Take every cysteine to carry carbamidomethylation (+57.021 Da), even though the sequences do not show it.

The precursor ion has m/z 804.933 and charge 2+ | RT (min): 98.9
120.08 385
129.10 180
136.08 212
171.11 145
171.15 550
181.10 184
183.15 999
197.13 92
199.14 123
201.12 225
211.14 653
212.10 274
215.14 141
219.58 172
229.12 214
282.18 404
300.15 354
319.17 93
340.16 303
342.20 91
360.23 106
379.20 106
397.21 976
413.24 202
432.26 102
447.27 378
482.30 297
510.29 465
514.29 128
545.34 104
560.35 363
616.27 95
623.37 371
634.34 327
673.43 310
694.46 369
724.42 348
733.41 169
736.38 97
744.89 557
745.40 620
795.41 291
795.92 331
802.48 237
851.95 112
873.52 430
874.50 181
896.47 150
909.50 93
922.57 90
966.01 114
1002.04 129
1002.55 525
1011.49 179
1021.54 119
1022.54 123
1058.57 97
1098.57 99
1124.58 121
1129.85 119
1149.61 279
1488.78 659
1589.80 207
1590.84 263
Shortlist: {"VQ[Deamidated]ALSSASKFEAELK": "30%"}
Neutral mass: 1607.851 Da
Marked peaks:
imm F 120.08
y1-H2O 129.10
a2 201.12
b2 229.12
b3 300.15
b4 413.24
y6 736.38
precursor-H2O(2+) 795.92
y9 1022.54

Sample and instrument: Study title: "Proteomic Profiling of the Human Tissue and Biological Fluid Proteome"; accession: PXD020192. The sample was prepared from Homo sapiens. Sample conditions: material: frontal cortex; clinical group: normal. Protease: trypsin. For these measurements the instrument was Q Exactive HF and fragmentation was done by HCD.